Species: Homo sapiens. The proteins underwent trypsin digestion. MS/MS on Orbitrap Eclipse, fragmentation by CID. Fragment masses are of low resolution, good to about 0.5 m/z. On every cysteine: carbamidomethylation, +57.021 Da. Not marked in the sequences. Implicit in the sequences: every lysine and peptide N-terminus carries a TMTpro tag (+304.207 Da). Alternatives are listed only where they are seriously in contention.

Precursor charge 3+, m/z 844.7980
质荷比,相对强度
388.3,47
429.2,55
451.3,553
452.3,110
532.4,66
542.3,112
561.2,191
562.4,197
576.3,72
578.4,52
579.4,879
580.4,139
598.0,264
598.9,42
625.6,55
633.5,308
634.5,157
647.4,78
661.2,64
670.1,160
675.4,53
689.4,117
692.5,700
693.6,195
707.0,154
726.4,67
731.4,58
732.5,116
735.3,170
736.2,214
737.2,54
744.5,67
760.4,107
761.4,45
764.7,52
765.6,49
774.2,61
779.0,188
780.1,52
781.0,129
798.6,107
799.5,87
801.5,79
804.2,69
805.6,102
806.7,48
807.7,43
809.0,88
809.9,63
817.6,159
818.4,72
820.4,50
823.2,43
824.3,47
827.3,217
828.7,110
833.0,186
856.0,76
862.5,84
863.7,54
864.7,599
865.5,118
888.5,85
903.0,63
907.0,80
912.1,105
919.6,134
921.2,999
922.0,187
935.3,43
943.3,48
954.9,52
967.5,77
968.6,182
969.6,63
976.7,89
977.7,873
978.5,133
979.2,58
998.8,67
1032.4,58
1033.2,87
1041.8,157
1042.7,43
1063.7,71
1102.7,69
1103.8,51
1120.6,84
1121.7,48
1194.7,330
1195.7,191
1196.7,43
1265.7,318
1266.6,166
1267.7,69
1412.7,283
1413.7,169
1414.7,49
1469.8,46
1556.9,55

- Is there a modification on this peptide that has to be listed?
  Affirmative: oxidation on M1.

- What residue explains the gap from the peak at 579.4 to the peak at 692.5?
  The step is 113.1; leucine or isoleucine (L/I) has residue mass 113.1 and matches it.

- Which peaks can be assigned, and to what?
  y1 at 451.3 | y8^2 at 532.4 | y9^2 at 561.2 | y2-NH3 at 562.4 | y2 at 579.4 | y2+i at 580.4 | b7^2 at 598.0 | b8^2 at 633.5 | y11^2 at 670.1 | y3-NH3 at 675.4 | y3 at 692.5 | y3+i at 693.6 | b9^2 at 707.0 | b10^2 at 735.3 | b11^2 at 779.0 | b12-H2O^2 at 798.6 | y4 at 805.6 | y4+i at 806.7 | b4-H2O at 820.4 | y5 at 862.5 | b14^2 at 864.7 | b15-H2O^2 at 912.1 | y6 at 919.6 | b15^2 at 921.2 | b5 at 967.5 | b16-H2O^2 at 968.6 | y7 at 976.7 | b16^2 at 977.7 | b17^2 at 1041.8 | y8 at 1063.7 | y9-H2O at 1102.7 | y9-H2O+i at 1103.8 | y9 at 1120.6 | y9+i at 1121.7 | b7 at 1194.7 | b7+i at 1195.7 | b8 at 1265.7 | b8+i at 1266.6 | b9 at 1412.7 | b9+i at 1413.7 | b10 at 1469.8 | b11 at 1556.9

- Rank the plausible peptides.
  {"M[+15.9949]WSIENIAFGSGGGLLQK": "very high"}

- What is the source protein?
  Nicotinamide phosphoribosyltransferase (NAMPT, P43490), residues 372 to 389.

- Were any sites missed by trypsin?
  Zero missed sites.

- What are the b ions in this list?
  b5, b7, b8, b9, b10, b11, b14, b15, b16 and b17.